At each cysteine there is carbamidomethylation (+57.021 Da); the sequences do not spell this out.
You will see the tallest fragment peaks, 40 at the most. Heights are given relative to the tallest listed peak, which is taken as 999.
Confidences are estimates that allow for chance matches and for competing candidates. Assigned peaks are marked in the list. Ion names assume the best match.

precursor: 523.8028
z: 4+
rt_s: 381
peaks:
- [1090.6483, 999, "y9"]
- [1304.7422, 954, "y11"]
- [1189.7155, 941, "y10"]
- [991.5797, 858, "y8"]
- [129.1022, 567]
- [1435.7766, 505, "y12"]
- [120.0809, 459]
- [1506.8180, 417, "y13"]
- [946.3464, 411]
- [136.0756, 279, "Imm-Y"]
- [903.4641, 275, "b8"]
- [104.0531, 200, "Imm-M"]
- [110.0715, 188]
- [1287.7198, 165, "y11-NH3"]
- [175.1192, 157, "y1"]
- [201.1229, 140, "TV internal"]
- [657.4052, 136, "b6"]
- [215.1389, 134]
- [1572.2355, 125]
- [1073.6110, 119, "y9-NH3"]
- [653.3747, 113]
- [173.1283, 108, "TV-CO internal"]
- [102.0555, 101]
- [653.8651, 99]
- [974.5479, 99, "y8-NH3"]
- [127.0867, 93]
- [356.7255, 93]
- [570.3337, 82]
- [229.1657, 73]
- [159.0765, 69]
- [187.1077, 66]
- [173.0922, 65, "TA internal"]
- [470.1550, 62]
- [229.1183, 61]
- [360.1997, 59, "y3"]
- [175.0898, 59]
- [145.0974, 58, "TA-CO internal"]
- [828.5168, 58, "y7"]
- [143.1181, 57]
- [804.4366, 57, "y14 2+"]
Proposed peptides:
* RKTVTAMDVVYALKRQGR: confident, 99%
Modifications: none | Molecular formula: C90H158N30O25S | Calculated mass: 2091.1735 Da | Precursor error: +4.1 ppm | Intensity explained: 70% | Bonds covered: 10 of 17 | Order not shown by the fragments: R1-V4, A12-R15, Q16-G17

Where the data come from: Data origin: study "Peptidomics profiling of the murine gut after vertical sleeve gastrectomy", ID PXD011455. The origin of the sample is Mus musculus. Sample conditions: extract: 80% acetonitrile supernatant, HLB solid phase extraction, reduced and alkylated peptides. The peptides were measured without protease digestion. Run on Q Exactive.